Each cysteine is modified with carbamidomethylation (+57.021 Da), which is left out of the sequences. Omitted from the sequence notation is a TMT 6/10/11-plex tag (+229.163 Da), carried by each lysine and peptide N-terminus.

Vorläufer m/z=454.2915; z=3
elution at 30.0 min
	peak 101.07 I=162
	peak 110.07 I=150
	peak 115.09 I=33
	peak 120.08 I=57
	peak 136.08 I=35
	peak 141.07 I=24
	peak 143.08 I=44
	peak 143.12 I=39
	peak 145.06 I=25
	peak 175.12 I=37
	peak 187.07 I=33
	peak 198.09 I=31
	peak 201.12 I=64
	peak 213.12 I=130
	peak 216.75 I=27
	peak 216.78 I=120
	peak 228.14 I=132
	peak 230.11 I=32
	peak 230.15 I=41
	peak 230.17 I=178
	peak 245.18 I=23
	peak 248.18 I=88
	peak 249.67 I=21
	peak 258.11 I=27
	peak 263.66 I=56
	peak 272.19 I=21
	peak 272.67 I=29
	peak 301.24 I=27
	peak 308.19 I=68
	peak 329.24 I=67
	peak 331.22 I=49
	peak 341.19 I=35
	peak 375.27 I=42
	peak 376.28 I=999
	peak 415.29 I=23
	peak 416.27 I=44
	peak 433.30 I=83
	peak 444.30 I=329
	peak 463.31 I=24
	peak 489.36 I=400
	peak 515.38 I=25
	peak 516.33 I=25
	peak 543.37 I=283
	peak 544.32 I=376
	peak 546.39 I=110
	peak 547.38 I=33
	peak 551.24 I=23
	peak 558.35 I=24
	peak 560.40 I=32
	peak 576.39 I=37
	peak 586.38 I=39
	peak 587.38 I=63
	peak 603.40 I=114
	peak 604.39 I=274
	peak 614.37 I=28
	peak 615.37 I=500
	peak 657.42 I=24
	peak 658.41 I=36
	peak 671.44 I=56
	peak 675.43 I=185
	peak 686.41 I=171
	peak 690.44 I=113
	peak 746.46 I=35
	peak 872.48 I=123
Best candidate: TIVQSGGIK
Match probability: 99%
Molecular formula: C55[13C]8H111N13[15N]2O17 | Explained intensity: 46% | Cleavages seen: 8 of 8 | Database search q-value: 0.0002 | Protein: Rap1 GTPase-GDP dissociation stimulator 1 (Rap1gds1, A0A0G2K1D2) | Location: 485-493 | Stretches of unproven order: none
Ions assigned:
	peak 101.07 I=162 imm Q
	peak 110.07 I=150 none
	peak 115.09 I=33 none
	peak 120.08 I=57 none
	peak 136.08 I=35 none
	peak 141.07 I=24 none
	peak 143.08 I=44 none
	peak 143.12 I=39 none
	peak 145.06 I=25 none
	peak 175.12 I=37 none
	peak 187.07 I=33 none
	peak 198.09 I=31 none
	peak 201.12 I=64 none
	peak 213.12 I=130 none
	peak 216.75 I=27 none
	peak 216.78 I=120 none
	peak 228.14 I=132 GGI internal
	peak 230.11 I=32 none
	peak 230.15 I=41 none
	peak 230.17 I=178 whole tag
	peak 245.18 I=23 y2++
	peak 248.18 I=88 none
	peak 249.67 I=21 none
	peak 258.11 I=27 none
	peak 263.66 I=56 none
	peak 272.19 I=21 none
	peak 272.67 I=29 none
	peak 301.24 I=27 none
	peak 308.19 I=68 none
	peak 329.24 I=67 none
	peak 331.22 I=49 b1
	peak 341.19 I=35 none
	peak 375.27 I=42 none
	peak 376.28 I=999 y1
	peak 415.29 I=23 none
	peak 416.27 I=44 none
	peak 433.30 I=83 none
	peak 444.30 I=329 b2
	peak 463.31 I=24 none
	peak 489.36 I=400 y2
	peak 515.38 I=25 a3
	peak 516.33 I=25 none
	peak 543.37 I=283 b3
	peak 544.32 I=376 none
	peak 546.39 I=110 y3
	peak 547.38 I=33 none
	peak 551.24 I=23 none
	peak 558.35 I=24 none
	peak 560.40 I=32 none
	peak 576.39 I=37 none
	peak 586.38 I=39 y4-NH3
	peak 587.38 I=63 none
	peak 603.40 I=114 y4
	peak 604.39 I=274 none
	peak 614.37 I=28 none
	peak 615.37 I=500 none
	peak 657.42 I=24 none
	peak 658.41 I=36 none
	peak 671.44 I=56 b4
	peak 675.43 I=185 none
	peak 686.41 I=171 none
	peak 690.44 I=113 y5
	peak 746.46 I=35 none
	peak 872.48 I=123 none
Probably co-isolated: VSQAAADLK (3+, m/z 454.28): b2 416.27, y3 604.39, b4 615.37, y4 675.43, b5 686.41, y5 746.46

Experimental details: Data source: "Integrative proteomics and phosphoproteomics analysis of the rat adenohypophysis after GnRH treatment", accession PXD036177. This sample is of Rattus norvegicus origin. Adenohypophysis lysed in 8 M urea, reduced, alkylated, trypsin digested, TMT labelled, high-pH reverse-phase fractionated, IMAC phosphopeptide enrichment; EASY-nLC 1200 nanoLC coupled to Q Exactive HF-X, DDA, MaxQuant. Conditions of this sample: material: adenohypophysis; multiplexed conditions: negative control and GnRH (gonadorelin) treated. The peptides result from digestion with trypsin. These are HCD spectra.